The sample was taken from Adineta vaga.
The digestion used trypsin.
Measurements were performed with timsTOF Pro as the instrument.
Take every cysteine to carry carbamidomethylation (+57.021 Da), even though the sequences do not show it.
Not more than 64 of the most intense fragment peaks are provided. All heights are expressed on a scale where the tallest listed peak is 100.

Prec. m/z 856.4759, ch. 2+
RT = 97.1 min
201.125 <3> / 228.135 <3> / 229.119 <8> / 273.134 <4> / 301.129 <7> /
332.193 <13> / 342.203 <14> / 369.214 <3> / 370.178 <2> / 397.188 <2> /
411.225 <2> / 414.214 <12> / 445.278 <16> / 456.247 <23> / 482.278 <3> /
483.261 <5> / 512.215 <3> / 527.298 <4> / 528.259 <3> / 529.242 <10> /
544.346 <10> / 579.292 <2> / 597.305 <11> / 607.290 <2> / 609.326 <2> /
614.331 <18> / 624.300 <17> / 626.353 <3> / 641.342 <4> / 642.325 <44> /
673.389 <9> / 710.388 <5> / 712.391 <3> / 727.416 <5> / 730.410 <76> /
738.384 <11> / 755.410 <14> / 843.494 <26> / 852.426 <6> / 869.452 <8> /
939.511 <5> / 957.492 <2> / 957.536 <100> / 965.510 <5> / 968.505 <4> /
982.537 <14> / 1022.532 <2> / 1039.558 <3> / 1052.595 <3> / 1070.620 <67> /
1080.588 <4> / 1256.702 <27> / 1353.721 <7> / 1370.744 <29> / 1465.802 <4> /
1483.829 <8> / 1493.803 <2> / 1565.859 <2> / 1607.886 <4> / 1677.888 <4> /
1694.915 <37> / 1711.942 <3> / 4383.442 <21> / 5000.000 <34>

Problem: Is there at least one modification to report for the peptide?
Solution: No.

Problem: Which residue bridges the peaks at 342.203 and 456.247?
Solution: The spacing of 114.044 matches asparagine (N), whose residue mass is 114.043.

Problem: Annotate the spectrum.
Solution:
m/z 332.193: y3 +GQK
m/z 445.278: y4 +L
m/z 544.346: y5 +V
m/z 673.389: y6 +E
m/z 730.410: y7 +G
m/z 843.494: y8 +I
m/z 957.536: y9 +N
m/z 1070.620: y10 +I
m/z 1256.702: y11 +W
m/z 1370.744: y12 +N
m/z 1483.829: y13 +I
m/z 229.119: b2 +DL
m/z 342.203: b3 +I
m/z 456.247: b4 +N
m/z 642.325: b5 +W
m/z 755.410: b6 +I
m/z 869.452: b7 +N
m/z 982.537: b8 +I
m/z 1039.558: b9 +G
m/z 527.298: y10-NH3^2
m/z 1353.721: y12-NH3
m/z 738.384: b6-NH3
m/z 852.426: b7-NH3
m/z 965.510: b8-NH3
m/z 1022.532: b9-NH3
m/z 201.125: a2
m/z 614.331: a5
m/z 727.416: a6
m/z 1711.942: precursor
m/z 228.135: int IN
m/z 273.134: int NW-CO
m/z 301.129: int NW
m/z 414.214: int INW
m/z 528.259: int NWIN

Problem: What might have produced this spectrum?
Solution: DLINWINIGEVLGQK (prob. 0.99)

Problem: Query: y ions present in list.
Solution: y3, y4, y5, y6, y7, y8, y9, y10, y11, y12 and y13.